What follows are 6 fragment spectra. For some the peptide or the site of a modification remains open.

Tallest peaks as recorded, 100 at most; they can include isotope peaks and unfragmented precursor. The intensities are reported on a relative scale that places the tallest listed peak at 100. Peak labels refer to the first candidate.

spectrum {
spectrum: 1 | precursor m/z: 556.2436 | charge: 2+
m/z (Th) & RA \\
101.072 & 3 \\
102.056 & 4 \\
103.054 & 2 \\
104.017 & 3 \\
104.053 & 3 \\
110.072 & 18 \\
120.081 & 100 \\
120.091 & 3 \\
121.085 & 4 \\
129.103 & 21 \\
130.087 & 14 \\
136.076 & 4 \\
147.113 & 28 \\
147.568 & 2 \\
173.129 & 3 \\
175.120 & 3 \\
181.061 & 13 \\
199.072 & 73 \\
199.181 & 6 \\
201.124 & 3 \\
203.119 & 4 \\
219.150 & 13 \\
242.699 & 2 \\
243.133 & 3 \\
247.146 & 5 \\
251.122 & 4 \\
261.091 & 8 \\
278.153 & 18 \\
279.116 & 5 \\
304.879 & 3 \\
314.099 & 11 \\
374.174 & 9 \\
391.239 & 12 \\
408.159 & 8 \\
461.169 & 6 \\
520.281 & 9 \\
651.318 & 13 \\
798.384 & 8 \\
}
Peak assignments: 102.056 [Imm-E]; 104.053 [Imm-M]; 120.081 [Imm-F]; 121.085 [Imm-F isotope]; 129.103 [y1-H2O+]; 130.087 [y1-NH3+]; 147.113 [y1+]; 181.061 [b2-H2O+]; 199.072 [b2+]; 243.133 [int. EI]; 251.122 [int. FM-CO]; 261.091 [int. ME]; 278.153 [y2+]; 279.116 [int. FM]; 314.099 [b3+]; 374.174 [int. MEI]; 391.239 [y3+]; 408.159 [int. FME]; 461.169 [b4+]; 520.281 [y4+]; 651.318 [y5+]; 798.384 [y6+]
Likeliest peptide: TN[Ammonia-loss]DFMEIMK
Match confidence: 0.75

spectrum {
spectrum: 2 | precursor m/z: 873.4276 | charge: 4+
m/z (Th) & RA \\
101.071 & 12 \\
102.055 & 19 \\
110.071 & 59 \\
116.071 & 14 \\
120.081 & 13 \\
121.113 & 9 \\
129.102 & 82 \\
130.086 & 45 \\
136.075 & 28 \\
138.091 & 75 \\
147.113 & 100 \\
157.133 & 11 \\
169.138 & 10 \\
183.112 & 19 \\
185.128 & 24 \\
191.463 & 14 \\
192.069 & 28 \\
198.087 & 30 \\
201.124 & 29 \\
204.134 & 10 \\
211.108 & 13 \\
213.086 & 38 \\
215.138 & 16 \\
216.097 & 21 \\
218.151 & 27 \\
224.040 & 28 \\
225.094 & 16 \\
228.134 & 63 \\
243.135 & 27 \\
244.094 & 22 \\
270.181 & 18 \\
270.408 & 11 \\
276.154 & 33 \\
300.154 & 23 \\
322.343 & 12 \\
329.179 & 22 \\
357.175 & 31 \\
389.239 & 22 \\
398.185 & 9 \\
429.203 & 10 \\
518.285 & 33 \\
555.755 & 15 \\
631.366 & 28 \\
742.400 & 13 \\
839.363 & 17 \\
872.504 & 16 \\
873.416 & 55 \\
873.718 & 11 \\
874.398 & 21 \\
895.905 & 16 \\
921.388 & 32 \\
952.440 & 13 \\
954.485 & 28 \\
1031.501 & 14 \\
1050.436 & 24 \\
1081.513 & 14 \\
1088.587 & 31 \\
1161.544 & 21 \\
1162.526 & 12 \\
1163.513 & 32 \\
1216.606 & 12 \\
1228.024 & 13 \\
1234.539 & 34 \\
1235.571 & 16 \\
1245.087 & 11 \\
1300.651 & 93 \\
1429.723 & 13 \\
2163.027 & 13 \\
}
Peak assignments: none made
Likeliest peptide: unidentified

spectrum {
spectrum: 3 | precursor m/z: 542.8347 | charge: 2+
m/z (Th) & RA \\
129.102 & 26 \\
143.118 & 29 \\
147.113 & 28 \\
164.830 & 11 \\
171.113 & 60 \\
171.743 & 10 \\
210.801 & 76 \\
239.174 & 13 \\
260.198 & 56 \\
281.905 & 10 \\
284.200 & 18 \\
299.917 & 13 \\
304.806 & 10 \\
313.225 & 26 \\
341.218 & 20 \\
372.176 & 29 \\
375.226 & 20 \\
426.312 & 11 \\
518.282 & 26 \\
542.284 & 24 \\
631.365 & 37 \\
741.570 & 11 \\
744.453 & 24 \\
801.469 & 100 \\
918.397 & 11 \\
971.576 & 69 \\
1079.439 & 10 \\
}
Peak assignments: 129.102 [y1-H2O+]; 143.118 [a2+]; 147.113 [y1+]; 171.113 [b2+]; 260.198 [y2+]; 284.200 [b3+]; 313.225 [a4+]; 341.218 [b4+]; 372.176 [int. IE[Methyl]D]; 375.226 [y3+]; 518.282 [y4+]; 631.365 [y5+]; 744.453 [y6+]; 801.469 [y7+]; 971.576 [y9+]
Likeliest peptide: LGLGLIE[Methyl]DIK
Match confidence: 0.85
Chemical formula: C50H89N11O15; Intensity explained: 73%; Bonds covered: 9 of 9; Order not fixed by the main ion series: none

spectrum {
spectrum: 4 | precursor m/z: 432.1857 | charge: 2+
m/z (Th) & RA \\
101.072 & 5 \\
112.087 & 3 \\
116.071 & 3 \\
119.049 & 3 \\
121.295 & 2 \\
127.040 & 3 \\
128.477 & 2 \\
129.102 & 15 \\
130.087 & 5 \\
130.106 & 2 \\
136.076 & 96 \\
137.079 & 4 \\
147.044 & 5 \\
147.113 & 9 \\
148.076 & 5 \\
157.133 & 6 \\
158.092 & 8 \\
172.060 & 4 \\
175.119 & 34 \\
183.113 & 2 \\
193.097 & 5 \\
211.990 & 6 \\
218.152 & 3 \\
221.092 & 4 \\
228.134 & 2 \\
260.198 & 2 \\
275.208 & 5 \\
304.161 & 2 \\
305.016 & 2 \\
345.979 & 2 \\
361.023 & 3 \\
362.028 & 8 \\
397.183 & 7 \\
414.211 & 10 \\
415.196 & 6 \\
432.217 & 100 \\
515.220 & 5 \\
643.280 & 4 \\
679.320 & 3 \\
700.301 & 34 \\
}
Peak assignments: 101.072 [Imm-Q]; 112.087 [Imm-R-NH3]; 136.076 [Imm-Y]; 137.079 [Imm-Y isotope]; 158.092 [y1-NH3+]; 175.119 [y1+]; 193.097 [a2+]; 221.092 [b2+]; 304.161 [y2+]; 515.220 [y4+]; 643.280 [y5+]; 700.301 [y6+]
Likeliest peptide: YGQNN[Ammonia-loss]ER
Match confidence: 0.40
Could also be: YGQN[Ammonia-loss]NER (0.35)
Same sequence; the site is what is uncertain.

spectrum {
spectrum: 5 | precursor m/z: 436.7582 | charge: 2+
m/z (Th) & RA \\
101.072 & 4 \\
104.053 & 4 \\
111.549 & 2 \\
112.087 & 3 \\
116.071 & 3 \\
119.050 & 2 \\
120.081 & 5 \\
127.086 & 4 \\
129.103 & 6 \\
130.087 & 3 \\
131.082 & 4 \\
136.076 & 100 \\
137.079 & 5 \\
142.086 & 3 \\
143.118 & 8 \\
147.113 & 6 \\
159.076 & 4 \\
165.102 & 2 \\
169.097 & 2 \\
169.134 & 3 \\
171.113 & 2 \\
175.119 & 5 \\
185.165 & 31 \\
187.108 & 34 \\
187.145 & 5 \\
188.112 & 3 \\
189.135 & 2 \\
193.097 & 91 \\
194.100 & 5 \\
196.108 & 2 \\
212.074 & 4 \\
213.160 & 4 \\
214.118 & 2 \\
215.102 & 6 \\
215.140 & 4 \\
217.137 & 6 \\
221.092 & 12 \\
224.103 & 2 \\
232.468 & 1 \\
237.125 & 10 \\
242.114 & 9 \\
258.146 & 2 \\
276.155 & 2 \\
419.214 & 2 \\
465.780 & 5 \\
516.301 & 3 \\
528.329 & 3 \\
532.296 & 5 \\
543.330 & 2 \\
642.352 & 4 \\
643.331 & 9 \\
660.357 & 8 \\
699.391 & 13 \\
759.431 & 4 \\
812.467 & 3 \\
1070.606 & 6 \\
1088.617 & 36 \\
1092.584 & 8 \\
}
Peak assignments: 101.072 [Imm-Q]; 129.103 [y1-H2O+]; 130.087 [y1-NH3+]; 147.113 [y1+]; 185.165 [a2+]; 213.160 [b2+]; 258.146 [y2-H2O+]; 276.155 [y2+]; 419.214 [y3+]; 532.296 [y4+]; 642.352 [y5-H2O+]; 643.331 [y5-NH3+]; 660.357 [y5+]; 759.431 [y6+]
Likeliest peptide: LVQLE[Methyl]EK
Match confidence: 0.75

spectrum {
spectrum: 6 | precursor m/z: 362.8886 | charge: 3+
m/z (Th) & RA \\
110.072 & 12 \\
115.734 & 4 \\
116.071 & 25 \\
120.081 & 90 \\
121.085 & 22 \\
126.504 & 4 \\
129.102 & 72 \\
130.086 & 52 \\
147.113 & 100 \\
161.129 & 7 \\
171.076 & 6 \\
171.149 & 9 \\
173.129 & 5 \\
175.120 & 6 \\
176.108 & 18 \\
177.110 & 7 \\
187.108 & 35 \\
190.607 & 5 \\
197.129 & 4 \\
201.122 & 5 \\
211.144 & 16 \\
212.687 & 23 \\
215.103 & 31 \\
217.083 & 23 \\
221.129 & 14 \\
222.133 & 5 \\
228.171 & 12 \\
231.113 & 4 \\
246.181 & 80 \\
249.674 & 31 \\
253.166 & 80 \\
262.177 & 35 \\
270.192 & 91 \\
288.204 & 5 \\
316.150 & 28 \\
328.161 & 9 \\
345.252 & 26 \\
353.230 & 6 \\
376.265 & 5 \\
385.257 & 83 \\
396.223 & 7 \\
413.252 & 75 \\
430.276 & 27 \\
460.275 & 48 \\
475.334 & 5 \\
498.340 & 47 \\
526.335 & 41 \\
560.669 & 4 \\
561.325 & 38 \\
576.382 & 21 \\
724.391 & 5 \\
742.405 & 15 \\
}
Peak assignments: 129.102 [y1-H2O+]; 130.086 [y1-NH3+]; 147.113 [y1+]; 173.129 [y3++]; 187.108 [int. DV-CO]; 215.103 [int. DV]; 217.083 [int. TD]; 228.171 [y2-H2O+]; 246.181 [y2+]; 253.166 [b2-NH3+]; 270.192 [b2+]; 316.150 [int. TDV]; 345.252 [y3+]; 385.257 [a3+]; 396.223 [b3-NH3+]; 413.252 [b3+]; 460.275 [y4+]; 498.340 [a4+]; 526.335 [b4+]; 561.325 [y5+]; 742.405 [b6+]
Likeliest peptide: LRE[Methyl]ITDVVK
Match confidence: 0.90
Chemical formula: C48H87N13O15; Intensity explained: 69%; Bonds covered: 7 of 8; Order not fixed by the main ion series: L1-R2

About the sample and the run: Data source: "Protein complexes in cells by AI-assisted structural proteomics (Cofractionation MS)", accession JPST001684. Source organism: Bacillus subtilis subsp. subtilis str. 168. Proteins were cut into peptides with trypsin. Data were collected on Q Exactive.